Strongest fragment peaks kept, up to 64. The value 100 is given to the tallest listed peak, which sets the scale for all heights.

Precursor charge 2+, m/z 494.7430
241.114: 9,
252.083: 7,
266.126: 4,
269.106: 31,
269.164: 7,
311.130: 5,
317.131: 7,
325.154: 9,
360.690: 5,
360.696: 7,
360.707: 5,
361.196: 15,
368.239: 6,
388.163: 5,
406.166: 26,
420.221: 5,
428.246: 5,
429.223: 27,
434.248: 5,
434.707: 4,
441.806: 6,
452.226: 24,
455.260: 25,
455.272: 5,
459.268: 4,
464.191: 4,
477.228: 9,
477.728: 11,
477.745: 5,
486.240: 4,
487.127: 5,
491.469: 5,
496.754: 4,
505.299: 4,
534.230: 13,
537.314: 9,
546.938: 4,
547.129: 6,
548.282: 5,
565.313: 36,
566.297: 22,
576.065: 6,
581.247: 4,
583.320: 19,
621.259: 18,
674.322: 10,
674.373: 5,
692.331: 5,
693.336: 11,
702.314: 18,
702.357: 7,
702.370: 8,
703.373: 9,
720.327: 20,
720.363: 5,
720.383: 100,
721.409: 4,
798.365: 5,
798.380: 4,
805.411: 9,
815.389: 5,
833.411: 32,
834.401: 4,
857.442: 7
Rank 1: MHHQSVLH 99%
Modified residues: none
Chemical formula: C42H65N15O11S
Calculated mass: 987.4709 Da
Mass error: +0.6 ppm
Explained intensity: 67%
Cleavages seen: 7 of 7
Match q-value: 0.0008
Protein match: Delta-aminolevulinic acid dehydratase (Alad, P10518)
Location: 1-8
Protein's organism: Mus musculus
Residues whose order the peaks leave open: none
Labelled peaks:
* 241.114 = a2+
* 266.126 = int(HQ)
* 269.106 = b2+
* 269.164 = y2+
* 311.130 = b5++
* 360.696 = y6++
* 406.166 = b3+
* 420.221 = y7-H2O++
* 429.223 = y7++
* 452.226 = int(HQSV)
* 455.260 = y4+
* 534.230 = b4+
* 565.313 = y5-H2O+
* 566.297 = y5-NH3+
* 583.320 = y5+
* 621.259 = b5+
* 692.331 = a6+
* 702.314 = b6-H2O+
* 702.370 = y6-H2O+
* 720.327 = b6+
* 720.383 = y6+
* 805.411 = a7+
* 815.389 = b7-H2O+
* 833.411 = b7+
* 857.442 = y7+

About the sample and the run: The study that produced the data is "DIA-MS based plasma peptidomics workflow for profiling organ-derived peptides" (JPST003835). Sample origin: Mus musculus. Digestion enzyme: none used. The instrument was timsTOF HT.